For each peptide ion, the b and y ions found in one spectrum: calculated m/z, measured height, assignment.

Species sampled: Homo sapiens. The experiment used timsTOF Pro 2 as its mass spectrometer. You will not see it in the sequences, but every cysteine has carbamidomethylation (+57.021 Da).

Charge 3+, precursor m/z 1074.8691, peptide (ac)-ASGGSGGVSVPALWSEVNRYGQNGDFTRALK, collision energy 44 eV
258.108 / 65 b3;
315.130 / 53 b4;
516.205 / 65 b7;
615.273 / 77 b8;
702.305 / 100 b9;
907.500 / 6 y8;
977.990 / 56 y17^2+;
1211.617 / 38 y21^2+;
1304.667 / 56 y23^2+;
1411.223 / 81 y26^2+

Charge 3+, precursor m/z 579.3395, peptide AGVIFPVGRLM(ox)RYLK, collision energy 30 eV
341.218 / 5 b4;
488.287 / 22 b5;
576.340 / 24 y9^2+;
579.329 / 32 b11^2+;
624.866 / 81 y10^2+;
657.379 / 17 b12^2+;
698.400 / 79 y11^2+;
754.942 / 100 y12^2+;
795.453 / 19 b14^2+;
804.476 / 53 y13^2+;
832.987 / 73 y14^2+;
839.481 / 21 y6

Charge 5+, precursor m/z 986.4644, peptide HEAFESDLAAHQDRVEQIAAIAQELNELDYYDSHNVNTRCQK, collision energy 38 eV
338.146 / 43 b3;
536.241 / 13 b10^2+;
604.770 / 56 b11^2+;
842.878 / 100 y13^2+;
900.392 / 75 y14^2+;
905.462 / 38 y7;
956.934 / 15 y15^2+;
1021.455 / 40 y16^2+;
1078.477 / 68 y17^2+;
1110.027 / 52 b20^2+;
1135.019 / 48 y18^2+;
1166.569 / 28 b21^2+;
1199.540 / 13 y19^2+;
1243.596 / 38 y10;
1299.088 / 54 y21^2+;
1391.148 / 48 y23^2+

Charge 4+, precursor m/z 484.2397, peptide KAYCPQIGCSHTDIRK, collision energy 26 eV
303.214 / 48 y2;
363.203 / 44 b3;
385.219 / 88 y6^2+;
416.298 / 44 y3;
428.735 / 100 y7^2+;
508.751 / 84 y8^2+;
523.233 / 81 b4;
531.325 / 60 y4;
537.261 / 78 y9^2+;
593.803 / 59 y10^2+;
620.286 / 59 b5;
632.373 / 92 y5;
657.833 / 79 y11^2+;
706.359 / 89 y12^2+;
748.345 / 63 b6;
769.432 / 57 y6;
856.464 / 97 y7;
1016.494 / 33 y8;
1073.516 / 63 y9

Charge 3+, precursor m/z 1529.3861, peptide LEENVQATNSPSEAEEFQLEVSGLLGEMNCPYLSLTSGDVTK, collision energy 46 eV
462.256 / 75 y4;
585.288 / 92 b5;
606.309 / 100 y6;
885.431 / 58 b8;
907.473 / 94 y9;
999.474 / 93 b9

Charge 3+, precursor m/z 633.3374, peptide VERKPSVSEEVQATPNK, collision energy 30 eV
329.680 / 100 y6^2+;
358.208 / 79 y3;
385.219 / 20 b3;
398.737 / 57 b7^2+;
442.253 / 7 b8^2+;
443.735 / 74 y8^2+;
459.256 / 69 y4;
506.775 / 100 b9^2+;
513.314 / 46 b4;
530.293 / 61 y5;
551.772 / 87 y10^2+;
571.296 / 57 b10^2+;
620.830 / 97 b11^2+;
658.352 / 90 y6;
684.859 / 37 b12^2+;
693.349 / 68 y13^2+;
720.378 / 73 b13^2+;
757.420 / 57 y7;
770.902 / 64 b14^2+;
796.468 / 69 b7;
876.450 / 59 b16^2+;
886.463 / 32 y8;
1015.505 / 66 y9;
1102.537 / 64 y10;
1141.585 / 55 b10;
1240.653 / 49 b11

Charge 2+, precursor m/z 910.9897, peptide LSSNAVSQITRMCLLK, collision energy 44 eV
373.281 / 87 y3;
402.198 / 63 b4;
572.304 / 100 b6;
664.352 / 52 y5;
820.453 / 60 y6;
921.501 / 8 y7;
1001.526 / 38 b10;
1034.585 / 39 y8;
1157.627 / 30 b11;
1348.744 / 77 y11;
1419.781 / 38 y12

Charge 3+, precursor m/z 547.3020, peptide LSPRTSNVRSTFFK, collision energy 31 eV
294.181 / 54 y2;
441.250 / 28 y3;
506.288 / 79 b9^2+;
542.297 / 16 y4;
549.804 / 36 b10^2+;
600.328 / 38 b11^2+;
629.329 / 32 y5;
673.862 / 75 b12^2+;
720.391 / 58 y12^2+;
747.397 / 100 b13^2+;
756.400 / 62 b7;
763.907 / 82 y13^2+

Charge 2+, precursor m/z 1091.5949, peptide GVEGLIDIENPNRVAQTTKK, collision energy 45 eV
477.303 / 100 y4;
684.356 / 69 b7;
926.483 / 40 b9;
1040.526 / 65 b10;
1142.664 / 51 y10;
1498.834 / 35 y13

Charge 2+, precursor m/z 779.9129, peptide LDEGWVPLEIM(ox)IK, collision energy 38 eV
229.118 / 35 b2;
358.161 / 39 b3;
407.232 / 36 y3;
415.182 / 27 b4;
520.316 / 18 y4;
601.262 / 41 b5;
649.359 / 33 y5;
700.330 / 34 b6;
762.443 / 20 y6;
797.383 / 10 b7;
859.496 / 100 y7;
910.467 / 30 b8;
958.564 / 40 y8;
1144.643 / 23 y9;
1152.594 / 33 b10;
1201.665 / 22 y10;
1330.708 / 16 y11